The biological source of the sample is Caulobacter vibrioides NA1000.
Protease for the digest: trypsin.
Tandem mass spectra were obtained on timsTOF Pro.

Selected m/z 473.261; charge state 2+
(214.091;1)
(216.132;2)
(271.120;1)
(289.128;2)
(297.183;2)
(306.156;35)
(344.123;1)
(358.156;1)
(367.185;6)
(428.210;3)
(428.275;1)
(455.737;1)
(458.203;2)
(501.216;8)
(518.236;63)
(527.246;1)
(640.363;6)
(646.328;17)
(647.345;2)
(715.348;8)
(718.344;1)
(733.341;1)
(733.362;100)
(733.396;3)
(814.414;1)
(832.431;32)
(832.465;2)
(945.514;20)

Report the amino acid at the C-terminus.
R, that is, arginine.

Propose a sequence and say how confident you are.
1) IVSKPDMR | 99%

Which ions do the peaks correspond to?
216.132: internal SK, 289.128: y2-NH3, 306.156: y2, 344.123: internal PDM, 367.185: y6^2+, 428.210: internal SKPD, 518.236: y4, 640.363: b6, 646.328: y5, 715.348: y6-H2O, 733.362: y6, 814.414: y7-H2O, 832.431: y7, 945.514: parent

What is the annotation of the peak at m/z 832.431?
The identity of the m/z 832.431 peak is y7: the last 7 residues (VSKPDMR), charge 1+.